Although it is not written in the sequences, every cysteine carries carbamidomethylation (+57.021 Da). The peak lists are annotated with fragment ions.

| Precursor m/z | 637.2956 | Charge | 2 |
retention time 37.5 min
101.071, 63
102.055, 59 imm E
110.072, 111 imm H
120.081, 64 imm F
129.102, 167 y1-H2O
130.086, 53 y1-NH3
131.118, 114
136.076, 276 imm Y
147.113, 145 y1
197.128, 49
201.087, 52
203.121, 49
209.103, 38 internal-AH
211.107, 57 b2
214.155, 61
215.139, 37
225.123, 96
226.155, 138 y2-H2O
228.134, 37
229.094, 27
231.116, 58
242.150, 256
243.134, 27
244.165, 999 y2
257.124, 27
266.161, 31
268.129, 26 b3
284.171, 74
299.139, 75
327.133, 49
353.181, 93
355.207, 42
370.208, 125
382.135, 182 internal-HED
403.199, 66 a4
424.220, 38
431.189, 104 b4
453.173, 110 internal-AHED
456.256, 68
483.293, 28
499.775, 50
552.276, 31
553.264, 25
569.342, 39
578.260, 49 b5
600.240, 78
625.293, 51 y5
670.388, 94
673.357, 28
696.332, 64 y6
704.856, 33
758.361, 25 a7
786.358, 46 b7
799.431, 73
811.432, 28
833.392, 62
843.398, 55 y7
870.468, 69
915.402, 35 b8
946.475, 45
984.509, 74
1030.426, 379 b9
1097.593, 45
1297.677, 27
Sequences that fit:
1. LN(-nh3)GYFAHEDPK (confidence 65%)
Observed mass: 1272.577 Da

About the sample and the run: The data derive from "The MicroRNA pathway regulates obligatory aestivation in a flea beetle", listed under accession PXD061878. Organism(s): Psylliodes chrysocephalus. The study asks whether the microRNA pathway regulates obligatory summer dormancy (aestivation) in the cabbage stem flea beetle. Female adults fed dsRNA against Dicer-1 and Drosha, or control dsRNA against GFP, were sampled before aestivation (5 days) and during aestivation (15 days), with controls also at 30 days. Whole-body proteomes were compared by label-free quantification. The sample: material: whole body, adult females (pool of 4). The peptides result from digestion with trypsin. Instrument used: Q Exactive. Fragmentation used: HCD.